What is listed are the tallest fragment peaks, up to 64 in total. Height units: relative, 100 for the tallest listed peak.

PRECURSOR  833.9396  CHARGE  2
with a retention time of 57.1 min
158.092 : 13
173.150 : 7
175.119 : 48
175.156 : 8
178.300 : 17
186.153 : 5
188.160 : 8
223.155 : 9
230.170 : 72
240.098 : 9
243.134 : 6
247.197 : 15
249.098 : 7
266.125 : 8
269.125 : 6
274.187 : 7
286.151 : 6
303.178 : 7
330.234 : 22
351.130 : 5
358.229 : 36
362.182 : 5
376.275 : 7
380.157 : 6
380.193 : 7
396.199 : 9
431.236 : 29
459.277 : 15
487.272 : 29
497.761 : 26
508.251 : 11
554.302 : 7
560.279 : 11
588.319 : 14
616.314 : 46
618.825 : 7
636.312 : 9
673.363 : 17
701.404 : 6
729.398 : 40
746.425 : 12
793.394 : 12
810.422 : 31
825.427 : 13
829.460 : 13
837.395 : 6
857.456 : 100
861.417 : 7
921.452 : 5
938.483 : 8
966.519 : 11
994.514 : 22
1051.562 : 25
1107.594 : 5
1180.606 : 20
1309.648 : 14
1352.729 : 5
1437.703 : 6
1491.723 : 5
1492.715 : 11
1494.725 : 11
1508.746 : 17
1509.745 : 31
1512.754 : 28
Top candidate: (tmt)-QEELQHLEQQR [confident]
PTMs: a TMT 6/10/11-plex tag on the N-terminus; Precursor mass error: +0.5 ppm; Bond coverage: 10 of 10; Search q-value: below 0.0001; Source protein: Plectin (Plec, Q9QXS1); Position in protein: 2715-2725; Species: Mus musculus
Identified fragments: {"b5": 857.456, "tag ion": 230.170, "y1": 175.119, "b3": 616.314, "b4": 729.398, "b1": 358.229, "y6": 810.422, "y3": 431.236, "b2": 487.272, "b6^2+": 497.761, "y8": 1051.562, "a1": 330.234, "b6": 994.514, "y9": 1180.606, "y5": 673.363, "a2": 459.277, "y10": 1309.648, "a3": 588.319, "parent-NH3^2+": 825.427, "a5": 829.460, "y1-NH3": 158.092, "y6-NH3": 793.394, "a6": 966.519, "internal-ELQH": 508.251, "y4": 560.279, "y7": 938.483, "internal-QH": 266.125, "b8^2+": 618.825, "internal-HLE": 380.193, "b7^2+": 554.302, "y2": 303.178, "y2-NH3": 286.151, "a4": 701.404, "internal-EL": 243.134, "internal-HLE-H2O": 362.182, "b7": 1107.594, "y7-NH3": 921.452}

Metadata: Organism of origin: Mus musculus. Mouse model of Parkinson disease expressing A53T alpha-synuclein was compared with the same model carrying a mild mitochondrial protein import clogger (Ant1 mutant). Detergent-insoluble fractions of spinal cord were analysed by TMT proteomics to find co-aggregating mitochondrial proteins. Sample details: material: spinal cord, Triton X-100 insoluble fraction; extract: 0.5% Triton X-100 insoluble fraction. Protease: trypsin. Which instrument? Orbitrap Fusion Lumos.